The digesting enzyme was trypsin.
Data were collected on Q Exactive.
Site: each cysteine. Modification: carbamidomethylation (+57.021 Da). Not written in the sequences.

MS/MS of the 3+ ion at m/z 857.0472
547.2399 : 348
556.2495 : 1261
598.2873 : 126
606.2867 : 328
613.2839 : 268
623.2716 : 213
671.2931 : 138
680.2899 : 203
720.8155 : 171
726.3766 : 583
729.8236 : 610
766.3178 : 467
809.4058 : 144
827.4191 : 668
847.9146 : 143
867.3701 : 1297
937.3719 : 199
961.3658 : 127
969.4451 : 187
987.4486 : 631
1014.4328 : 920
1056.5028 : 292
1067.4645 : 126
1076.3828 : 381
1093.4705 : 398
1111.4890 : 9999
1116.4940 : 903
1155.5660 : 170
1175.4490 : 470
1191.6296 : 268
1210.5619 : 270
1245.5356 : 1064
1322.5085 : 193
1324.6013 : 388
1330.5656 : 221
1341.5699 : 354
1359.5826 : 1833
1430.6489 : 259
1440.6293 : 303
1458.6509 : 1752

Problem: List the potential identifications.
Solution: KPEEEITCEENVPFTCSQTDR
How sure: firm, 99%
Other candidates: nothing close

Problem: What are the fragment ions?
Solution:
| m/z | ion |
|---|---|
| 547.2399 | y9-H2O^2 |
| 556.2495 | y9^2 |
| 606.2867 | y5 |
| 613.2839 | b5 |
| 623.2716 | b10^2 |
| 671.2931 | b11-H2O^2 |
| 680.2899 | b11^2 |
| 720.8155 | b12-H2O^2 |
| 726.3766 | b6 |
| 729.8236 | b12^2 |
| 766.3178 | y6 |
| 809.4058 | b7-H2O |
| 827.4191 | b7 |
| 867.3701 | y7 |
| 969.4451 | b8-H2O |
| 987.4486 | b8 |
| 1014.4328 | y8 |
| 1093.4705 | y9-H2O |
| 1111.4890 | y9 |
| 1116.4940 | b9 |
| 1210.5619 | y10 |
| 1245.5356 | b10 |
| 1324.6013 | y11 |
| 1341.5699 | b11-H2O |
| 1359.5826 | b11 |
| 1430.6489 | a12 |
| 1440.6293 | b12-H2O |
| 1458.6509 | b12 |

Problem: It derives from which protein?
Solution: Myrosinase 2 (TGG2, Q9C5C2), residues 29 to 49 (other genes whose proteins hold it: 4).

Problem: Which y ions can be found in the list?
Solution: y5, y6, y7, y8, y9, y10 and y11.